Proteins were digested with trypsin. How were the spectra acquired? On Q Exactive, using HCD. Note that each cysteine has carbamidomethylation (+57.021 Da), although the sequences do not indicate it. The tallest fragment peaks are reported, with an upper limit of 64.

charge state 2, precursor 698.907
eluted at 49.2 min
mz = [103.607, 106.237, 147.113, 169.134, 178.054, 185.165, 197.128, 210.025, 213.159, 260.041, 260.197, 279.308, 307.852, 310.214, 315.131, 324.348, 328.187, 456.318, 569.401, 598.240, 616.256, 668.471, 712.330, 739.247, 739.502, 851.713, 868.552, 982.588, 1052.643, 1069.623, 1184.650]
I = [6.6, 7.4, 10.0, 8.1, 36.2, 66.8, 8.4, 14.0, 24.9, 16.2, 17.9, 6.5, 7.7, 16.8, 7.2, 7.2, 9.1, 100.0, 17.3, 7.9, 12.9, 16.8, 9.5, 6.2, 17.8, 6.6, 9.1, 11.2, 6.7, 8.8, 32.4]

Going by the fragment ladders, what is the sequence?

With a charge of 2+, the precursor at m/z 698.907 amounts to 1395.799 Da as a neutral molecule.

Start at 19.018 (water plus a proton) and follow the y series from the C-terminus:
y1 147.113: +128.095 = K
y2 260.197: +113.084 = L/I
y4 456.318: +196.121 = a gap that may be P + V (this step gives no order)
y5 569.401: +113.083 = L/I
y6 668.471: +99.070 = V
y7 739.502: +71.031 = A
y8 868.552: +129.050 = E
y9 982.588: +114.036 = N
y10 1069.623: +87.035 = S
y11 1184.650: +115.027 = D
End of the y ladder to MH+: 212.16 = a gap that may be L/I + V (this step gives no order)

In the b series, reading runs from the N-terminus and begins at a proton (1.007):
b2 213.159: +212.152 = a gap that may be L/I + V (this step gives no order)
b3 328.187: +115.028 = D

What the steps support is [212.152]DSNEAVL[196.121]LK; they leave the rest open. Any L could be I.

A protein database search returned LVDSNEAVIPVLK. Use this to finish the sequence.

- LV: calculated 212.152, observed 212.152
- PV: calculated 196.121, observed 196.121
The whole peptide comes to 1395.797 Da, against 1395.799 measured.

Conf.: 99%
Assignments: 147.113 y1 | 169.134 int PV-CO | 185.165 a2 | 197.128 int PV | 213.159 b2 | 260.197 y2 | 310.214 int VIP | 315.131 int NEA | 328.187 b3 | 456.318 y4 | 569.401 y5 | 668.471 y6 | 739.502 y7 | 868.552 y8 | 982.588 y9 | 1069.623 y10 | 1184.650 y11